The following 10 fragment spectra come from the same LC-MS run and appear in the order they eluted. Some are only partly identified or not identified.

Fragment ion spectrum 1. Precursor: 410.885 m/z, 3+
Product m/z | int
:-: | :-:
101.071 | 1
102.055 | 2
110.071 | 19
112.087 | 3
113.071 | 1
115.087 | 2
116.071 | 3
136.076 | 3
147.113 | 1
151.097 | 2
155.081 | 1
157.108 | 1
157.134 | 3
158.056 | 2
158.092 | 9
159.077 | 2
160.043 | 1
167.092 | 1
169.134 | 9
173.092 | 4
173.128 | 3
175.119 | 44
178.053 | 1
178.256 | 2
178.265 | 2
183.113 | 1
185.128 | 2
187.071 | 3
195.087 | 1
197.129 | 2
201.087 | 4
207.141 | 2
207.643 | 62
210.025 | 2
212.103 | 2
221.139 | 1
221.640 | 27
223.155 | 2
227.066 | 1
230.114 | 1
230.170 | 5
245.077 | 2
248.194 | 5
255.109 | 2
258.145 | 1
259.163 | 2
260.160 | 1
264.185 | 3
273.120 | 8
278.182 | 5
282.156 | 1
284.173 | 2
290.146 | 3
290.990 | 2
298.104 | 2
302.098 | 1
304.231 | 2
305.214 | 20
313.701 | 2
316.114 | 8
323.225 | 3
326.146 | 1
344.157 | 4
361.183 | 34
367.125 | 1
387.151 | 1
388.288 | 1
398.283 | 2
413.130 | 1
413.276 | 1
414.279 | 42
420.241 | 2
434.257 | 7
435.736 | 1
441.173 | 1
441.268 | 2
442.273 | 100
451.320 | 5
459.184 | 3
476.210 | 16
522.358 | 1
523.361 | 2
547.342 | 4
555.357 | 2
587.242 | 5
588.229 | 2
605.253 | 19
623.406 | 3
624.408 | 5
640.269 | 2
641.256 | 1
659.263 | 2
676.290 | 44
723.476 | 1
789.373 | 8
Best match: [+304.2071]-HIAEDADR
Probability: 99%
Modified residues: a TMTpro tag on the N-terminus
Monoisotopic mass: 1229.6325 Da
Backbone bonds with an ion: 7 of 7
Protein's organism: Mus musculus
Observed mass: 1229.633 Da
Residues the ladder does not order: none
Annotation:
102.055	imm. E
110.071	imm. H
112.087	imm. R-NH3
157.108	y1-H2O
157.134	internal IA-CO
158.092	y1-NH3
159.077	internal DA-CO
173.092	internal AE-CO
175.119	y1
185.128	internal IA
187.071	internal DA
201.087	internal AE
221.640	b1 2+
227.066	internal ED-H2O
245.077	internal ED
273.120	y2-NH3
278.182	b2 2+
290.146	y2
298.104	internal AED-H2O
302.098	internal DAD
305.214	whole tag
313.701	b3 2+
316.114	internal AED
344.157	y3-NH3
361.183	y3
387.151	internal AEDA
414.279	a1
435.736	b5 2+
442.273	b1
459.184	y4-NH3
476.210	y4
555.357	b2
587.242	y5-H2O
588.229	y5-NH3
605.253	y5
659.263	y6-NH3
676.290	y6
789.373	y7

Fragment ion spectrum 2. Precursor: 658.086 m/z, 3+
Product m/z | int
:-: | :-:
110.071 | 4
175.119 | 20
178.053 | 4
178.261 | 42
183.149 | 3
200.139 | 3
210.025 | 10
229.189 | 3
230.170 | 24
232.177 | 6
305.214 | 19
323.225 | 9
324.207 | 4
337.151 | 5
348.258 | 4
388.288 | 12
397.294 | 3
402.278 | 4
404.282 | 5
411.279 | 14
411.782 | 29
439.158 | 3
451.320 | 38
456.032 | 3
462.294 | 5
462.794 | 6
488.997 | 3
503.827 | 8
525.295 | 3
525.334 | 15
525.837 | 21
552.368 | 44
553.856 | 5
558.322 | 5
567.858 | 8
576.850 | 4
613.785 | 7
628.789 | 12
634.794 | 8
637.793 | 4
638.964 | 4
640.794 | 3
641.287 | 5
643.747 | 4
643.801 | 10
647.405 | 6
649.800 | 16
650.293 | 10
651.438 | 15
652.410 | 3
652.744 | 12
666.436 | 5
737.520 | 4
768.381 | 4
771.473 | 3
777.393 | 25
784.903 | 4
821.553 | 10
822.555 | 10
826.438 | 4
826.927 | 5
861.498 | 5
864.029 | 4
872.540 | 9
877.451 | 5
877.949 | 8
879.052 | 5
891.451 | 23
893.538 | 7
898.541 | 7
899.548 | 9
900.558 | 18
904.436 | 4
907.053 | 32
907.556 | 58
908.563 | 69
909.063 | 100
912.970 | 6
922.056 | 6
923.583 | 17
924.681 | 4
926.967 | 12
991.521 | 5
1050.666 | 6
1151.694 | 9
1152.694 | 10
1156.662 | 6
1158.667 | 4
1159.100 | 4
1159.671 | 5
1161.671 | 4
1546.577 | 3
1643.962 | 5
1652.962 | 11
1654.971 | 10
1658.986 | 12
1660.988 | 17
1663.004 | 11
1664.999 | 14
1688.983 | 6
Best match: [+304.2071]-K[+304.2071]ADIDLTK[+304.2071]R
Probability: 80%
Observed mass: 1971.236 Da
Annotation:
175.119	y1
305.214	whole tag
402.278	y4-H2O 2+
411.279	y4 2+
462.294	b3 2+
462.794	b3 2+ 13C
525.334	y6 2+
652.410	prec-NH3 3+
737.520	b1
821.553	y4
822.555	y4 13C
923.583	b3
1151.694	b5
1152.694	b5 13C

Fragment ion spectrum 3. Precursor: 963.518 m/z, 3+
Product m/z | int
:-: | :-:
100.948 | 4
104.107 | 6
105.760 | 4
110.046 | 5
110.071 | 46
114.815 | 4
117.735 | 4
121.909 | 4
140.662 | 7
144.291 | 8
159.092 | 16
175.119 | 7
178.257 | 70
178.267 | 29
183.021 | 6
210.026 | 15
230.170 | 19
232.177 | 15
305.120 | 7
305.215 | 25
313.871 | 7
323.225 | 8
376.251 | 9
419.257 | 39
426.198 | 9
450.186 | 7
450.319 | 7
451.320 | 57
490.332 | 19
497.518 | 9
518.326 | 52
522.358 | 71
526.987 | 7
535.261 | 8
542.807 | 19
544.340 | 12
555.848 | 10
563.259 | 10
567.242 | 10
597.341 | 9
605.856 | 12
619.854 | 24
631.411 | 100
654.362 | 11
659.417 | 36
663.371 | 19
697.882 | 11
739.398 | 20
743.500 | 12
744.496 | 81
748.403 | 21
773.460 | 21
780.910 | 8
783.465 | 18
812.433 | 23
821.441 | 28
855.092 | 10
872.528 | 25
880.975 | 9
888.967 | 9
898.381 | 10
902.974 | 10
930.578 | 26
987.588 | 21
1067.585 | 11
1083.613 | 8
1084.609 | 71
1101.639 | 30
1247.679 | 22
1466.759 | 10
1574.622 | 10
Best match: [+304.2071]-NVIIWGNHSSTQYPDVNHAK[+304.2071]
Probability: 99%
Modified residues: a TMTpro tag on the N-terminus and a TMTpro tag on K20
Monoisotopic mass: 2887.5226 Da
Backbone bonds with an ion: 16 of 19
Protein's organism: Mus musculus
Observed mass: 2887.532 Da
Residues the ladder does not order: S10-Q12, P14-D15
Annotation:
110.071	imm. H
159.092	imm. W
305.215	whole tag
419.257	b1
426.198	internal PDVN
451.320	y1
490.332	a2
518.326	b2
522.358	y2
542.807	y7 2+
563.259	internal PDVNH
619.854	b8 2+
631.411	b3
654.362	b9-H2O 2+
659.417	y3
663.371	b9 2+
697.882	b10-H2O 2+
744.496	b4
748.403	b11-H2O 2+
773.460	y4
812.433	b12-H2O 2+
821.441	b12 2+
872.528	y5
902.974	b13 2+
930.578	b5
987.588	b6
1067.585	y7-NH3
1084.609	y7
1101.639	b7
1247.679	y8

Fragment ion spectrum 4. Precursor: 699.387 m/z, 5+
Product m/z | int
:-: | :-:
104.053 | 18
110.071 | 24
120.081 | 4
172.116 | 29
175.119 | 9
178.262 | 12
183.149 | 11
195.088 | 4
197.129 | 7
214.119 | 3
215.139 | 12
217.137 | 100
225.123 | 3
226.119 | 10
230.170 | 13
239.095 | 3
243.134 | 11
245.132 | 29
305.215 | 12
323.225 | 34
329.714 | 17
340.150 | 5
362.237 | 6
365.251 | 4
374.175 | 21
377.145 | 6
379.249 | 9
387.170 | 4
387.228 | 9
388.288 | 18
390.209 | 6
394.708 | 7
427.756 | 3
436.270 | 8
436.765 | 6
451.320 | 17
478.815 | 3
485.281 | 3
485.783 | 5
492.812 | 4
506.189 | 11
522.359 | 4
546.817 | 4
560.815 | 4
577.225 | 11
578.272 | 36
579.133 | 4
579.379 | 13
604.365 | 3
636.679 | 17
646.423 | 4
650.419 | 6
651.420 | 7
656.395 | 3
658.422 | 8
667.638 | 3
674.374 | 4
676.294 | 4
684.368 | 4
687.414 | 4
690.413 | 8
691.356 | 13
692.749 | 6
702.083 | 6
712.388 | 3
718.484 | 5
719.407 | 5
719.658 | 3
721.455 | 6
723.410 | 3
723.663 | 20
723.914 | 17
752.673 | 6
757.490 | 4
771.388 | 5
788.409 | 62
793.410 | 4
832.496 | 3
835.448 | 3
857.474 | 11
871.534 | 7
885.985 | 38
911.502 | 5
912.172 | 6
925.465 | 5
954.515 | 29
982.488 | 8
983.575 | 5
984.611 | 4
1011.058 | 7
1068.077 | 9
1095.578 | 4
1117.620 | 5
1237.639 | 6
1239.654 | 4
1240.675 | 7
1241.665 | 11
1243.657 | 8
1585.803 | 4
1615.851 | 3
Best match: [+304.2071]-MLEIDPQK[+304.2071]VNIHGGAVSLGHPIGMSGAR
Probability: 90%
Modified residues: a TMTpro tag on the N-terminus and a TMTpro tag on K8
Monoisotopic mass: 3491.8990 Da
Backbone bonds with an ion: 8 of 27
Protein's organism: Mus musculus
Observed mass: 3491.899 Da
Residues the ladder does not order: M1-S17, G23-M24, S25-A27
Annotation:
104.053	imm. M
110.071	imm. H
175.119	y1
305.215	whole tag
390.209	y4
394.708	y8 2+
578.272	y6
646.423	internal K[+304.2071]VN
658.422	internal PQK[+304.2071]
691.356	y7
757.490	internal PQK[+304.2071]V
771.388	y8-NH3
788.409	y8
793.410	y17-H2O 2+
871.534	internal PQK[+304.2071]VN
925.465	y9
982.488	y10
984.611	internal PQK[+304.2071]VNI
1095.578	y11
1585.803	y17-H2O

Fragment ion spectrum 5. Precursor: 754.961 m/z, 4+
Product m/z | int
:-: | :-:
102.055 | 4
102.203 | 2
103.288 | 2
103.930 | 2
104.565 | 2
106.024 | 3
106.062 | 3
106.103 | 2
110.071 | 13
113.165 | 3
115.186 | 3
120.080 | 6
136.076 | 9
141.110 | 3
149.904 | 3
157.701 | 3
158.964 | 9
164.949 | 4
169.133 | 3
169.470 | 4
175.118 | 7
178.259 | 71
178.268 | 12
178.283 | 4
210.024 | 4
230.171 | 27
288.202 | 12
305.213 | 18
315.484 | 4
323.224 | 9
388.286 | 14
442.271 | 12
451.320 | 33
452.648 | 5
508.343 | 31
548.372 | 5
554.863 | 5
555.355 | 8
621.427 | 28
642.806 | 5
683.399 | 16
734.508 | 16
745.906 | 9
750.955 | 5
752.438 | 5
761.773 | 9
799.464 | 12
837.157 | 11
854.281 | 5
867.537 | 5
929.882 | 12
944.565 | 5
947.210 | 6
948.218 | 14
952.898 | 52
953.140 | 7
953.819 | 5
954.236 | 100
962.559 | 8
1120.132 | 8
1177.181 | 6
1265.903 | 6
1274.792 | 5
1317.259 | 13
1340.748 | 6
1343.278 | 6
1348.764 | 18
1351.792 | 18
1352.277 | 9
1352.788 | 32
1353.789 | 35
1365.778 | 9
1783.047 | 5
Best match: [+304.2071]-HLQLAIRNDEELNK[+304.2071]LLGK[+304.2071]
Probability: 90%
Modified residues: a TMTpro tag on the N-terminus, a TMTpro tag on K14 and a TMTpro tag on K18
Monoisotopic mass: 3015.8015 Da
Backbone bonds with an ion: 8 of 17
Observed mass: 3015.815 Da
Residues the ladder does not order: Q3-A5, I6-D9, E10-K14
Annotation:
102.055	imm. E
110.071	imm. H
305.213	whole tag
442.271	b1
451.320	y1
508.343	y2
555.355	b2
621.427	y3
683.399	b9 2+
734.508	y4
761.773	b14 3+
799.464	b15 3+
837.157	b16 3+
867.537	b5
1348.764	b9-NH3
1365.778	b9

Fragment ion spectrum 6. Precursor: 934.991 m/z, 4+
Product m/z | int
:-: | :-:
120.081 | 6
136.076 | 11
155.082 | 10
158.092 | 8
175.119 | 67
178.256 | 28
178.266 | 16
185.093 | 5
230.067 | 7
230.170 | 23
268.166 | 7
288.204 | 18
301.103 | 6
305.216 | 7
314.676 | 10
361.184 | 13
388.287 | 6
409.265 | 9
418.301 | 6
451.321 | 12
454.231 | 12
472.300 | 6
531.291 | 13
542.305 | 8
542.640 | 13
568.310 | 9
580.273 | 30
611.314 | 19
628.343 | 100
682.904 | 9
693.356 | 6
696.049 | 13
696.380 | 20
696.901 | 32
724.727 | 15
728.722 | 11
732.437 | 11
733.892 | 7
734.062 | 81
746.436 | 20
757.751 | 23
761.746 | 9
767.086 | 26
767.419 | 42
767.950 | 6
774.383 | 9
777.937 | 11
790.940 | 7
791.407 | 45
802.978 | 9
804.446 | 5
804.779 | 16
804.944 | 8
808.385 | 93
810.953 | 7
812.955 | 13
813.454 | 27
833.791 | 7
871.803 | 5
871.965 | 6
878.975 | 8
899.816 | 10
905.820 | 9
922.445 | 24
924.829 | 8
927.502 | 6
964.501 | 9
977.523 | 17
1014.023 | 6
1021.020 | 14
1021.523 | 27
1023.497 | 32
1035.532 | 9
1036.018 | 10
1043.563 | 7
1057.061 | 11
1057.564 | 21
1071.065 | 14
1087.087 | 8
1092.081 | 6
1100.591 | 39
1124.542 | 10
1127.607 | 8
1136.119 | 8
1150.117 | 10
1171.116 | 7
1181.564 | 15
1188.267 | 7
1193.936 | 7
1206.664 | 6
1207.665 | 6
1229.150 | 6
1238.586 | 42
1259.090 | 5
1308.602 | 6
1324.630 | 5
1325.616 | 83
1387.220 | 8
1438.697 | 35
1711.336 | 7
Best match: [+304.2071]-C[+57.0215]DIDIRK[+304.2071]DLYANNVLSGGTTMYPGIADR
Probability: 99%
Modified residues: a TMTpro tag on the N-terminus, carbamidomethylation on C1 and a TMTpro tag on K7
Monoisotopic mass: 3735.9210 Da
Backbone bonds with an ion: 18 of 27
Observed mass: 3735.935 Da
Residues the ladder does not order: C1-D2, I5-D8, L9-N12, G24-I25, A26-D27
Annotation:
136.076	imm. Y
155.082	internal PG
158.092	y1-NH3
175.119	y1
268.166	internal PGI
305.216	whole tag
314.676	y6 2+
361.184	y3
454.231	internal PGIAD
531.291	y5
542.305	b8 3+
542.640	b8 3+ 13C
580.273	b2
611.314	y6-NH3
628.343	y6
693.356	b3
696.049	b12 3+
696.380	b12 3+ 13C
734.062	b13 3+
746.436	b7-H2O 2+
767.086	b14 3+
767.419	b14 3+ 13C
774.383	y7-NH3
791.407	y7
804.446	b8-NH3 2+
804.779	b15 3+
804.944	b8-NH3 2+ 13C
808.385	b4
812.955	b8 2+
833.791	b16 3+
871.803	b18 3+
922.445	y8
1023.497	y9
1043.563	b12 2+
1092.081	b13-NH3 2+
1100.591	b13 2+
1124.542	y10
1150.117	b14 2+
1181.564	y11
1206.664	b15 2+
1238.586	y12
1308.602	y13-NH3
1325.616	y13
1438.697	y14

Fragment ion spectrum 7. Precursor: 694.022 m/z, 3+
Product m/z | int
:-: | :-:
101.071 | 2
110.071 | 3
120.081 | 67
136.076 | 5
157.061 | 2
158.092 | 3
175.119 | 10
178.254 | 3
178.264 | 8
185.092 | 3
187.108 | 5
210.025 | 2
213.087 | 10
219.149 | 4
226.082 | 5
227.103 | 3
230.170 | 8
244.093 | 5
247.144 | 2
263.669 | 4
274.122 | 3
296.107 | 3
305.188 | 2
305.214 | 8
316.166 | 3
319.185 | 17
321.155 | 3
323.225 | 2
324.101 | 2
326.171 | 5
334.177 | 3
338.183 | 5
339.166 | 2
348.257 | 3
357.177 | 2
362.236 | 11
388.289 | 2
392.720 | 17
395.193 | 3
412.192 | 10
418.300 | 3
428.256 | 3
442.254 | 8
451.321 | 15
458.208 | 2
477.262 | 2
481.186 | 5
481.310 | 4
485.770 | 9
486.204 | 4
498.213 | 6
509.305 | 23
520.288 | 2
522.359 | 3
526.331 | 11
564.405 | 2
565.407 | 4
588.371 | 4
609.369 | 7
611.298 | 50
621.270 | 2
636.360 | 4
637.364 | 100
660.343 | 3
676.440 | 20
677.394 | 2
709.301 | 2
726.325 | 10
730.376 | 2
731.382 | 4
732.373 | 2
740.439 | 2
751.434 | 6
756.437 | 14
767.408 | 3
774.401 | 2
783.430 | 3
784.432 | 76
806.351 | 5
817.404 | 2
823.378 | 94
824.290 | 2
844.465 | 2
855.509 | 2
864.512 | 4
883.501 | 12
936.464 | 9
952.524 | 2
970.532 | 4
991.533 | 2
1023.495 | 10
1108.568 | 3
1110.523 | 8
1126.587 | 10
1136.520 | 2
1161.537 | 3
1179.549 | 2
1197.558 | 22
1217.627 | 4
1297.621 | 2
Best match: [+304.2071]-GFQFVSSSLPDIC[+57.0215]YR
Probability: 99%
Modified residues: a TMTpro tag on the N-terminus and carbamidomethylation on C13
Monoisotopic mass: 2079.0420 Da
Backbone bonds with an ion: 14 of 14
Protein's organism: Mus musculus
Observed mass: 2079.044 Da
Residues the ladder does not order: none
Annotation:
101.071	imm. Q
120.081	imm. F
136.076	imm. Y
158.092	y1-NH3
175.119	y1
185.092	internal PD-CO
187.108	internal VS
213.087	internal PD
219.149	internal FV-CO
247.144	internal FV
274.122	internal IC[+57.0215]
296.107	internal C[+57.0215]Y-CO
305.214	whole tag
316.166	internal FVS-H2O
321.155	y2-NH3
324.101	internal C[+57.0215]Y
326.171	internal LPD
334.177	internal FVS
338.183	y2
362.236	b1
412.192	y6 2+
481.186	y3-NH3
481.310	a2
486.204	internal PDIC[+57.0215]
498.213	y3
509.305	b2
609.369	a3
611.298	y4
637.364	b3
709.301	y5-NH3
726.325	y5
756.437	a4
767.408	b4-NH3
784.432	b4
806.351	y6-NH3
823.378	y6
855.509	a5
883.501	b5
936.464	y7
952.524	b6-H2O
970.532	b6
1023.495	y8
1110.523	y9
1126.587	b8-H2O
1179.549	y10-H2O
1197.558	y10

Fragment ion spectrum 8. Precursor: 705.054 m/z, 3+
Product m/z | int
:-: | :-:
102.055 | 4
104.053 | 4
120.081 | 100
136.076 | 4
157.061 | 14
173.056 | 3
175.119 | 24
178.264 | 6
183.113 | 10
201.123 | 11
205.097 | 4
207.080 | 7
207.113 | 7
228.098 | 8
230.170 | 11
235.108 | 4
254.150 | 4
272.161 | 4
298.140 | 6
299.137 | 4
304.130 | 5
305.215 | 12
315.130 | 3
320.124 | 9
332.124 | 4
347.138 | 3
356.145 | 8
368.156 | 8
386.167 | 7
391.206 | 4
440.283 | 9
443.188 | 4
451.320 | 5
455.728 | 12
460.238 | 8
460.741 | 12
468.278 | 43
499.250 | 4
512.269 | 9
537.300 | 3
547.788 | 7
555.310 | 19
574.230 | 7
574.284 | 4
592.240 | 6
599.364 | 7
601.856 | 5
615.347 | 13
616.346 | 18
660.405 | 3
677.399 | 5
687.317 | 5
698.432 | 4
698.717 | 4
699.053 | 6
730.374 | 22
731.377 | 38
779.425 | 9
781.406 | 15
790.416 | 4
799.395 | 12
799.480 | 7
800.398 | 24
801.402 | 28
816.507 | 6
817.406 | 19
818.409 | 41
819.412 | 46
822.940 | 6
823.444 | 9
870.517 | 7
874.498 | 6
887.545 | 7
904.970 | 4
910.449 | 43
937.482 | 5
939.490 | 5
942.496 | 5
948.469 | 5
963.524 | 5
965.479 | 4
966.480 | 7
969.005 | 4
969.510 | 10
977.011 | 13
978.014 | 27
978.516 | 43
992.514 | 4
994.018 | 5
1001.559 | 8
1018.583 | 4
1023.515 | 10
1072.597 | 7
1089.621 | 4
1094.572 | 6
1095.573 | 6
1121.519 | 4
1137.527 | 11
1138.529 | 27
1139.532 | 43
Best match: [+304.2071]-YSPEEIAMATVTALRR at M+1
Probability: 90%
Modified residues: a TMTpro tag on the N-terminus
Monoisotopic mass: 2111.1370 Da
Backbone bonds with an ion: 9 of 15
Observed mass: 2112.140 Da (M+1 peak)
Residues the ladder does not order: P3-E4, T10-R15
Annotation:
102.055	imm. E
104.053	imm. M
136.076	imm. Y
175.119	y1
254.150	internal ATV-H2O
272.161	internal ATV
305.215	whole tag
356.145	internal PEE
440.283	a1
468.278	b1
537.300	b2-H2O
555.310	b2
599.364	y5-NH3
601.856	y11 2+
698.432	y6-NH3
698.717	prec-H2O 3+
699.053	prec-H2O 3+ 13C
779.425	y14 2+
781.406	b4
799.480	y7-NH3
816.507	y7
822.940	y15 2+
823.444	y15 2+ 13C
870.517	y8-NH3
887.545	y8
910.449	b5
1001.559	y9-NH3
1018.583	y9
1072.597	y10-NH3
1089.621	y10
1094.572	b7
1095.573	b7 13C

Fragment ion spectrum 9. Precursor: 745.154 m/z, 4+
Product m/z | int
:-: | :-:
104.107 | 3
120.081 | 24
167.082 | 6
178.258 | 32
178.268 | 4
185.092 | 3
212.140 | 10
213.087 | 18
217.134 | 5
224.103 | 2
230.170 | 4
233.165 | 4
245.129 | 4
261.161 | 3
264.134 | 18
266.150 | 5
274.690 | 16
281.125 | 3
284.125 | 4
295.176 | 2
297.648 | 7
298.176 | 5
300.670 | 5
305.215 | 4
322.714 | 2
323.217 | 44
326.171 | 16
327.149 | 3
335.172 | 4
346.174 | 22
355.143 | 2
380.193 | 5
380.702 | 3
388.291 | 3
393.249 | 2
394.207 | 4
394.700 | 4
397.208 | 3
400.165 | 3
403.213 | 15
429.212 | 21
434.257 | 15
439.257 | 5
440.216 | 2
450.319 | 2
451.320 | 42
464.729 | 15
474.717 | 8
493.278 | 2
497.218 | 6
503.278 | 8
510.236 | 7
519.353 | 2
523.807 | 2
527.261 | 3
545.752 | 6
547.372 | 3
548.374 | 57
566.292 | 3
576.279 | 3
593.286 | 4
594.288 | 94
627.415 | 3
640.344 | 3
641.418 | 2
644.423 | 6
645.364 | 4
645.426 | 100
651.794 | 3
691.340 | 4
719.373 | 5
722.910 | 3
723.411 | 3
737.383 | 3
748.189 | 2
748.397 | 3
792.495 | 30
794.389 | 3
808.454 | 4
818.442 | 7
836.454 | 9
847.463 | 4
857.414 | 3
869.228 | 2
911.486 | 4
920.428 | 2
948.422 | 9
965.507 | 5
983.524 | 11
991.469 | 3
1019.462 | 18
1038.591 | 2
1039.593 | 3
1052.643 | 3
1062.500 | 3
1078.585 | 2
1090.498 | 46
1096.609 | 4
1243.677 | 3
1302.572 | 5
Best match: [+304.2071]-EC[+57.0215]PPC[+57.0215]AAPDLLGGPSVFIFPPK[+304.2071]
Probability: 99%
Modified residues: a TMTpro tag on the N-terminus, carbamidomethylation on C2, carbamidomethylation on C5 and a TMTpro tag on K22
Monoisotopic mass: 2976.5739 Da
Backbone bonds with an ion: 12 of 21
Observed mass: 2976.587 Da
Residues the ladder does not order: P4-C5, P8-D9, L10-V16, F17-I18
Annotation:
120.081	imm. F
167.082	internal PS-H2O
185.092	internal PS
213.087	internal PD
217.134	internal FP-CO
233.165	internal FI-CO
245.129	internal FP
261.161	internal FI
274.690	y2 2+
284.125	internal APD
305.215	whole tag
323.217	y3 2+
326.171	internal PDL
355.143	internal C[+57.0215]PP
397.208	internal APDL
400.165	internal PC[+57.0215]AA
434.257	b1
439.257	internal PDLL
451.320	y1
497.218	internal PPC[+57.0215]AA
548.374	y2
566.292	a2
576.279	b2-H2O
594.288	b2
627.415	y3-H2O
645.426	y3
691.340	b3
792.495	y4
920.428	a5
948.422	b5
991.469	a6
1019.462	b6
1052.643	y6
1062.500	a7
1090.498	b7
1302.572	b9

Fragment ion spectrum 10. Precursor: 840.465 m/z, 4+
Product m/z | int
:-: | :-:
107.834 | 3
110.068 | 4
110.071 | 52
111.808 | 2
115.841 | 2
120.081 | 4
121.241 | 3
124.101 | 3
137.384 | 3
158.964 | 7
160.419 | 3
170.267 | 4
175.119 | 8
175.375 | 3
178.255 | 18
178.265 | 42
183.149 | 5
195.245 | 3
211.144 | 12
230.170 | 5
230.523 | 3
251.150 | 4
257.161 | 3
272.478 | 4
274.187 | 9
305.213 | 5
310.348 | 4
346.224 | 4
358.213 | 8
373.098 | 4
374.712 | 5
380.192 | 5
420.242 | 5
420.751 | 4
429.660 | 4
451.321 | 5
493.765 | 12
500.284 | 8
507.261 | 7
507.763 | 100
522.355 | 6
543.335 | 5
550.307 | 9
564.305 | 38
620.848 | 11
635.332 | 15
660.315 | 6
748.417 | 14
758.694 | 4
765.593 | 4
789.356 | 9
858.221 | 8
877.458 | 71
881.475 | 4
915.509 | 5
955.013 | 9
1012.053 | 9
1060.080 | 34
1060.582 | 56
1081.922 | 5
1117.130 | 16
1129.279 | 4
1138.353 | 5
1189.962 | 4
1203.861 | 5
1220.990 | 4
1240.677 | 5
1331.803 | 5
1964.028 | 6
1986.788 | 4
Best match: [+304.2071]-DNTIEHLLPLFLAQLK[+304.2071]DEC[+57.0215]PEVR
Probability: 99%
Modified residues: a TMTpro tag on the N-terminus, a TMTpro tag on K16 and carbamidomethylation on C19
Monoisotopic mass: 3357.8252 Da
Backbone bonds with an ion: 14 of 22
Protein's organism: Mus musculus
Observed mass: 3357.831 Da
Residues the ladder does not order: N2-T3, P9-L10, L12-D17, P20-E21
Annotation:
110.071	imm. H
120.081	imm. F
175.119	y1
183.149	internal LP-CO
211.144	internal LP
251.150	internal HL
257.161	y2-NH3
274.187	y2
305.213	whole tag
358.213	internal PLF
380.192	internal IEH
420.242	b1
500.284	y4
507.763	b6 2+
564.305	b7 2+
620.848	b8 2+
635.332	b3
660.315	y5
748.417	b4
789.356	y6
877.458	b5
881.475	y12 2+
955.013	y13 2+
1060.080	y15 2+
1060.582	y15 2+ 13C
1240.677	b8

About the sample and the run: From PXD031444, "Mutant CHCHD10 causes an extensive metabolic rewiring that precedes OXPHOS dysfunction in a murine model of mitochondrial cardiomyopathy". The analysed material came from Mus musculus. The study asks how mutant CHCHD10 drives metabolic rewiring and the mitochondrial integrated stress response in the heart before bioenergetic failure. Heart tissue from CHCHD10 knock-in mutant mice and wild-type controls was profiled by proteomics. Sample conditions: material: heart. Enzyme: trypsin. Which instrument and fragmentation? Orbitrap Fusion Lumos and HCD.